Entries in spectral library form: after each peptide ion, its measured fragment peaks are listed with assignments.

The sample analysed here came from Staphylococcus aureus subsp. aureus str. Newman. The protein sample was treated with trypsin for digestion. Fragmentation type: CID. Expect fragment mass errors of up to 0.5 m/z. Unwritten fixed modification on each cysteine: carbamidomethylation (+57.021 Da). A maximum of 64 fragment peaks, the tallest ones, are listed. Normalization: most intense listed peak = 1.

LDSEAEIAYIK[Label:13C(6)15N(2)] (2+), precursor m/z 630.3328
217.02  0.05
229.13  0.15 [b2]
268.28  0.09 [y2]
297.96  0.04
316.19  0.04 [b3]
385.24  0.04
399.31  0.08 [y7-18^2+]
409.04  0.06
417.28  0.03 [a4]
427.16  0.13 [b4-18]
430.28  0.03
431.32  0.34 [y3]
445.23  0.08 [b4]
498.21  0.10 [b5-18]
501.42  0.06
502.37  0.32 [y4]
507.30  0.44 [y9-18^2+]
513.97  0.03
515.40  0.04
516.31  0.16 [b5]
538.35  0.03
543.58  0.03
564.88  0.04
567.56  0.05
572.55  0.06
578.70  0.09
594.20  0.03
606.60  0.03
607.46  0.03
609.44  0.06
612.19  0.17
613.20  0.10
614.36  0.06
615.42  0.31 [y5]
617.99  0.15
619.12  0.03
621.28  1.00 [precursor-18^2+]
645.31  0.08 [b6]
687.19  0.03
714.74  0.04
716.45  0.05
740.42  0.12 [b7-18]
743.65  0.04
744.51  0.52 [y6]
758.45  0.17 [b7]
759.39  0.06 [b7 iso1]
779.61  0.14
780.41  0.04
811.49  0.08 [b8-18]
815.07  0.21
815.68  0.71 [y7]
818.47  0.04
829.42  0.26 [b8]
866.73  0.05
944.43  0.16 [y8]
974.55  0.09 [b9-18]
992.46  0.12 [b9]
1013.61  0.08 [y9-18]
1030.62  0.10
1031.62  0.94 [y9]
1032.56  0.03 [y9 iso1]
1087.67  0.09 [b10-18]
1105.74  0.09 [b10]
1146.65  0.13 [y10]
How sure: 0.99

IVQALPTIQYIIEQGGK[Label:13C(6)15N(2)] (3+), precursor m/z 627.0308
213.37  0.04
228.15  0.05
269.16  0.06 [y3]
299.19  0.03
341.31  0.04 [b3]
369.33  0.05
376.82  0.04 [y7^2+]
397.26  0.18 [y4]
409.88  0.05 [b8-18^2+]
412.27  0.12 [b4]
426.47  0.04
440.33  0.22
458.26  0.16 [y8^2+]
473.78  0.05 [b9-18^2+]
497.44  0.07
508.12  0.07
513.39  0.14 [y9-18^2+]
514.81  0.06
522.36  0.09 [y9^2+]
524.45  0.05
525.38  0.67 [b5]
526.40  0.40
544.17  0.04
550.59  0.05
553.39  0.04
564.45  0.34 [b10^2+]
578.80  0.08 [y10^2+]
598.43  0.04
603.30  0.08
611.95  0.06 [b11-18^2+]
614.72  0.03
638.38  0.11
639.39  0.64 [y6]
669.19  0.11
677.82  1.00 [y12^2+ or b12^2+]
688.56  0.06
693.44  0.04
705.38  0.07 [b7-18]
716.69  0.11
723.57  0.12 [b7]
725.47  0.04 [y13-18^2+]
734.53  0.08
735.60  0.04
742.02  0.08 [b13^2+]
751.64  0.06
752.48  0.49 [y7]
769.82  0.21 [y14^2+]
797.27  0.04
806.19  0.04 [b14^2+]
818.58  0.06 [b8-18]
825.41  0.13
829.49  0.12
834.04  0.61 [y15^2+]
834.95  0.05
836.52  0.16 [b8]
898.48  0.06 [y8-17]
914.60  0.04
915.47  0.42 [y8]
964.65  0.24 [b9]
1014.71  0.04
1043.59  0.10 [y9]
1086.49  0.04
1127.77  0.24 [b10]
1240.75  0.07 [b11]
How sure: 0.99

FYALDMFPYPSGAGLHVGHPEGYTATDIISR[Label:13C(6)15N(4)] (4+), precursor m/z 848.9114
283.13  0.03 [a2]
311.21  0.03 [b2]
382.13  0.06 [b3]
467.36  0.02
495.15  0.03
539.38  0.02
592.23  0.03
610.35  0.05 [b5]
627.98  0.04
661.26  0.03
666.72  0.09 [y12^2+ or b11^2+]
667.43  0.03
705.15  0.03
723.30  0.02
735.49  0.03
741.38  0.08 [b6]
745.60  0.02
749.20  0.34 [y22^3+]
763.72  0.02
775.86  0.03
794.90  0.02
803.80  0.07
804.42  0.02
812.64  0.02
814.41  0.02
826.70  0.03
830.14  0.02
830.85  0.03
831.59  0.03
835.93  1.00 [y24^3+]
836.61  0.11 [b23^3+]
863.57  0.02
870.45  0.03
882.11  0.03 [y16^2+]
884.96  0.92
885.93  0.04
888.44  0.06 [b7]
889.54  0.03 [b7 iso1]
920.56  0.05
921.60  0.04
928.62  0.23 [y26^3+]
939.60  0.02
961.10  0.03
967.04  0.53 [y18^2+ or y27^3+]
991.05  0.03
991.69  0.03
992.87  0.03
1002.85  0.02
1003.55  0.03
1004.66  0.31 [y28^3+]
1006.52  0.05
1028.35  0.49 [y29^3+]
1029.04  0.12
1031.32  0.08 [y20^2+ or b19^2+]
1073.39  0.03
1074.68  0.04 [y21^2+]
1120.99  0.02
1121.71  0.03
1123.27  0.59 [y22^2+]
1124.15  0.03
1204.78  0.04 [y23^2+]
1253.02  0.19 [y24^2+]
1253.81  0.21
1332.53  0.02
How sure: 0.99

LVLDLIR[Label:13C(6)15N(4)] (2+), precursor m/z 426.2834
185.15  0.18 [y1]
213.13  0.18 [b2]
298.21  0.02
320.28  0.02
326.38  0.02 [b3]
411.44  0.02 [y3]
441.31  0.02 [b4]
526.38  0.08 [y4]
554.54  0.01
638.61  0.07
639.49  1.00 [y5]
667.54  0.02 [b6]
738.59  0.02 [y6]
How sure: 0.99

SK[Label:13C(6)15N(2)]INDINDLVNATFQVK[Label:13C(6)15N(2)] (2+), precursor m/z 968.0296
451.31  0.07 [b4]
529.36  0.11 [y4]
566.15  0.25
630.38  0.20 [y5]
661.48  0.08 [b6-18]
662.40  0.08
679.39  0.27 [b6]
701.41  0.23 [y6]
776.49  0.08 [b7-17]
793.45  0.07 [b7]
798.52  0.07 [y7-17]
814.57  0.11
815.48  0.78 [y7]
816.57  0.08 [y7 iso1]
841.46  0.07 [b15^2+]
880.66  0.12
882.59  0.09
890.73  0.09
891.50  0.08
907.46  0.07
908.62  0.41 [b8]
914.58  0.47 [y8]
916.42  0.08
918.62  0.07
922.46  0.07
924.69  0.08 [y16^2+]
935.28  0.13
945.83  0.09
949.71  0.20
950.73  0.10
991.88  0.11
1021.67  0.14 [b9]
1027.67  0.68 [y9]
1073.65  0.07
1102.72  0.09 [b10-18]
1103.62  0.10 [b10-17]
1120.64  0.36 [b10]
1121.80  0.12 [b10 iso1]
1123.95  0.14
1129.53  0.08
1142.82  0.44 [y10]
1143.81  0.12 [y10 iso1]
1152.45  0.54
1153.23  0.25
1208.95  0.09
1234.82  0.10 [b11]
1239.80  0.07 [y11-17]
1255.74  0.08
1256.71  1.00 [y11]
1257.75  0.19 [y11 iso1]
1273.07  0.07
1287.74  0.08 [b12-18]
1305.86  0.16 [b12]
1337.96  0.08
1369.81  0.59 [y12]
1370.78  0.08 [y12 iso1]
1388.82  0.08 [b13-18]
1406.96  0.10
1484.92  0.24 [y13]
1485.98  0.07 [y13 iso1]
1553.82  0.11 [b14]
1598.93  0.39 [y14]
1681.95  0.08 [b15]
1711.92  0.15 [y15]
How sure: 0.99